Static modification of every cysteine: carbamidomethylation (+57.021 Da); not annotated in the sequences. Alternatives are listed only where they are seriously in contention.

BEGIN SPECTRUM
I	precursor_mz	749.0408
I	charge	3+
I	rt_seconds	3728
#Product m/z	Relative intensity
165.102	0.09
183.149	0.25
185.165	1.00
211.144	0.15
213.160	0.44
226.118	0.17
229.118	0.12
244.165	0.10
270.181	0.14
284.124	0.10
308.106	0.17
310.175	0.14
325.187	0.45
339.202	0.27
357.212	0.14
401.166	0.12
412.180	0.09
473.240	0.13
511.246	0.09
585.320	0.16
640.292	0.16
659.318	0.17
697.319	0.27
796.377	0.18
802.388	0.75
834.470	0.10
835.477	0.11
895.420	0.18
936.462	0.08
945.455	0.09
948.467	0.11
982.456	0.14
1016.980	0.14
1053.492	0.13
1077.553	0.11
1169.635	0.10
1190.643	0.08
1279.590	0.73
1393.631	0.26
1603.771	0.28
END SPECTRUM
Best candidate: VLGSVGEPINPEAWHWYYK
Confidence: secure
Formula: C108H149N25O28
Monoisotopic mass: 2244.1004 Da
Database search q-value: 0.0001
Source protein: Acetyl-coenzyme A synthetase (PSYICH_LOCUS9216, A0A9P0D102)
Protein positions: 403-421
Organism: Psylliodes chrysocephalus
Observed mass: 2244.101 Da
Annotated peaks: int PI-CO (183.149), a2 (185.165), int PI (211.144), b2 (213.160), b3 (270.181), int GEP (284.124), y2 (310.175), int PIN (325.187), b4-H2O (339.202), b4 (357.212), int NPEA (412.180), y3 (473.240), y9^2 (640.292), y4 (659.318), y10^2 (697.319), y5 (796.377), y12^2 (802.388), b9-H2O (834.470), y14^2 (895.420), y6 (982.456), y17^2 (1016.980), y7 (1053.492), y9 (1279.590), y10 (1393.631), y12 (1603.771)

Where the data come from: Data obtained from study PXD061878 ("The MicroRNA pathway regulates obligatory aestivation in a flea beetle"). Organism of origin: Psylliodes chrysocephalus. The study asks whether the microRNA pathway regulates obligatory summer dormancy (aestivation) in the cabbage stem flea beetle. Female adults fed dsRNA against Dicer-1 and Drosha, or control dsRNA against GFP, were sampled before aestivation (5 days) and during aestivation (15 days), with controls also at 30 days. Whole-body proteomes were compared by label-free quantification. Sample details: material: whole body, adult females (pool of 4). Cleaved with trypsin. These are HCD spectra acquired on Q Exactive.